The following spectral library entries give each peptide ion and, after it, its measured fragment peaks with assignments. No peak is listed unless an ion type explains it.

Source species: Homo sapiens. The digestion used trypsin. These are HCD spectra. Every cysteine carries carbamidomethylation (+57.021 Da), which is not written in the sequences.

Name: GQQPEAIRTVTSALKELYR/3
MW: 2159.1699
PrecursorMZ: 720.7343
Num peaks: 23
101.071 19 imm(Q)
102.055 5 imm(E)
136.076 36 imm(Y)
169.061 17 b2-NH3+
175.119 19 y1+
186.087 31 b2+
297.121 9 b3-NH3+
314.144 5 b3+
451.269 7 y3+
580.308 8 y4+
708.403 10 y5+
810.969 9 y14++
811.477 10 y14++ M+1
862.458 6 b8-H2O+
875.495 6 y15++
915.517 9 y16-NH3++
924.022 78 y16++
924.523 100 y16++ M+1
979.547 16 y8+
988.048 16 y17++
988.551 21 y17++ M+1
1080.620 8 y9+
1280.739 5 y11+
Confidence in the match: very high